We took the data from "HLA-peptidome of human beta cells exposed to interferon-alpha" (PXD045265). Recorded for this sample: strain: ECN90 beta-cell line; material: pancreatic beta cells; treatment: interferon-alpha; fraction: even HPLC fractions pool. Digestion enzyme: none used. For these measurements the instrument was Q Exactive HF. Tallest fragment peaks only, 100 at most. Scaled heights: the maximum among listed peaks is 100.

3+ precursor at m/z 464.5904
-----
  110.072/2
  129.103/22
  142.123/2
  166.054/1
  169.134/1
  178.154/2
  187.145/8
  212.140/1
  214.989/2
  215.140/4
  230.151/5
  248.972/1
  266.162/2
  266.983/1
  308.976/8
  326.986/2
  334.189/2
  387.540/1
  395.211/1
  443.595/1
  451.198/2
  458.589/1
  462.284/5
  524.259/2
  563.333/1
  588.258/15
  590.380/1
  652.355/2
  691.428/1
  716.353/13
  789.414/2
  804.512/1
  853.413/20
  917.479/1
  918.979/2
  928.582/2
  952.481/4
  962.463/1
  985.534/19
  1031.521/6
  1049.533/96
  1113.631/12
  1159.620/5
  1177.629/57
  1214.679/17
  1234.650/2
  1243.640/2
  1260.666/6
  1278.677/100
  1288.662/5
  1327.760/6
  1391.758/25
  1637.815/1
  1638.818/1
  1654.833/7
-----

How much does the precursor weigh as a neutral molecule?
1390.749 Da [(m/z − 1.00728) × 3].

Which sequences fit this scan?
1) ITKPVHKHREM(+15.99), very strong, 99%

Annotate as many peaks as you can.
166.054	y1 +M(+15.99)
451.198	y3 +RE
588.258	y4 +H
716.353	y5 +K
853.413	y6 +H
952.481	y7 +V
1049.533	y8 +P
1177.629	y9 +K
1278.677	y10 +T
215.140	b2 +IT
804.512	b7
524.259	y4-CH4SO
652.355	y5-CH4SO
789.414	y6-CH4SO
985.534	y8-CH4SO
1031.521	y8-H2O
1113.631	y9-CH4SO
1159.620	y9-H2O
1214.679	y10-CH4SO
1260.666	y10-H2O
462.284	b8-H2O++
187.145	a2
458.589	precursor-H2O+++
1391.758	precursor
212.140	internal TK-H2O
230.151	internal TK
266.162	internal HK
334.189	internal PVH
110.072	imm H

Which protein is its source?
Large ribosomal subunit protein eL15 (RPL15, P61313), residues 151 to 161.

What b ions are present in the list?
b2 and b7.